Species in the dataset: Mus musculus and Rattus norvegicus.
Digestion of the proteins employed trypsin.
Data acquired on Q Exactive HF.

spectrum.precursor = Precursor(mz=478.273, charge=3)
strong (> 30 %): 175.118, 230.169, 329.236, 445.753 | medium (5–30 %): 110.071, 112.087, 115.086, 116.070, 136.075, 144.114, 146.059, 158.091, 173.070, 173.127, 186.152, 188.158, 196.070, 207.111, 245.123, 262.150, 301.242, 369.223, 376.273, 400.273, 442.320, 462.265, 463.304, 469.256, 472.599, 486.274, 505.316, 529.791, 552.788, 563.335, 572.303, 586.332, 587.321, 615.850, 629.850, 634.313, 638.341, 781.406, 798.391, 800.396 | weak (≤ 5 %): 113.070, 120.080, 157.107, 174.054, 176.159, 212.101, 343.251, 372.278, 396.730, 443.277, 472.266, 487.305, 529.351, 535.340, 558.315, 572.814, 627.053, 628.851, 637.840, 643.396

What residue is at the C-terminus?
That is arginine (R).

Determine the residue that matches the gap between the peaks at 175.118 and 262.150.
The gap amounts to 87.032; the matching residue is serine (S) at residue mass 87.032.

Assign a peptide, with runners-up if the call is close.
(tmt)-VLSNRGDSLSR
Confidence in the match: near certain

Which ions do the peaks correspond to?
ion	m/z
imm R-NH3	112.087
y1-H2O	157.107
y1-NH3	158.091
y1	175.118
whole tag	230.169
y2-NH3	245.123
y2	262.150
a1	301.242
b1	329.236
b2	442.320
y4	462.265
precursor-H2O 3+	472.266
precursor-NH3 3+	472.599
b7 2+	486.274
b3	529.351
b8 2+	529.791
y10 2+	552.788
b9 2+	586.332
b10 2+	629.850
y6	634.313
b4	643.396

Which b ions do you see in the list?
b1, b2, b3, b4, b7, b8, b9 and b10.

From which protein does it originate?
Cdc42-interacting protein 4 (Trip10, Q8CJ53, Mus musculus), residues 475 to 485; number of other genes with the same peptide: 2.

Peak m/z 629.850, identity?
m/z 629.850 is due to b10 2+, that is, the first 10 residues (VLSNRGDSLS), charge 2+.

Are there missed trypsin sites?
Cleavage did not occur after R5; the total is 1.